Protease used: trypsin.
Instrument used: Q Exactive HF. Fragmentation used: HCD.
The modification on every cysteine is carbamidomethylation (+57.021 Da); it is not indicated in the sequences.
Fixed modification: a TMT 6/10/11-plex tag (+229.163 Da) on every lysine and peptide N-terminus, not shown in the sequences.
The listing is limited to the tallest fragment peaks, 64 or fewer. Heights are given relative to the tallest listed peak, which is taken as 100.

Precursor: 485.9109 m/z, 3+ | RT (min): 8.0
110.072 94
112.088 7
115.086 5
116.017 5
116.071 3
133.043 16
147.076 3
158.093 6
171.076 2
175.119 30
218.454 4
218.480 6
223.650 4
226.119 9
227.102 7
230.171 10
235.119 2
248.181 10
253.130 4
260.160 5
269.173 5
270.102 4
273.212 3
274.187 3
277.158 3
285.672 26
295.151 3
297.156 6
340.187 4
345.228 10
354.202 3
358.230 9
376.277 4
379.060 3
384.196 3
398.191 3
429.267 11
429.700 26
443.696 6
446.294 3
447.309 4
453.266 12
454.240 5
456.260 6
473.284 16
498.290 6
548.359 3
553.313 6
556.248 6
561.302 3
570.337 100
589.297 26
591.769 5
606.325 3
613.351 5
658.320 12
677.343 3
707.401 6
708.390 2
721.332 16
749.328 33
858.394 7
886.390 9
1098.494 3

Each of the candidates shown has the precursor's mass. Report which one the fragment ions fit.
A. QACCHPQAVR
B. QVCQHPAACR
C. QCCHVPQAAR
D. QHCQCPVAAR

Pick A, QACCHPQAVR.

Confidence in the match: confident
Fragment assignments: immonium H = 110.072; immonium R-17 = 112.088; immonium C(cam) = 133.043; y1-17 = 158.093; y1 = 175.119; int(PQ) = 226.119; tag ion = 230.171; int(HP) = 235.119; y2 = 274.187; y5-17^2 = 277.158; y5^2 = 285.672; int(PQA) = 297.156; y3 = 345.228; y6^2 = 354.202; b1 = 358.230; b2 = 429.267; b5^2 = 443.696; y4-17 = 456.260; y4 = 473.284; y5-17 = 553.313; b7^2 = 556.248; a3 = 561.302; y5 = 570.337; b3 = 589.297; b8^2 = 591.769; y6 = 707.401; a4 = 721.332; b4 = 749.328; a5 = 858.394; b5 = 886.390; y9 = 1098.494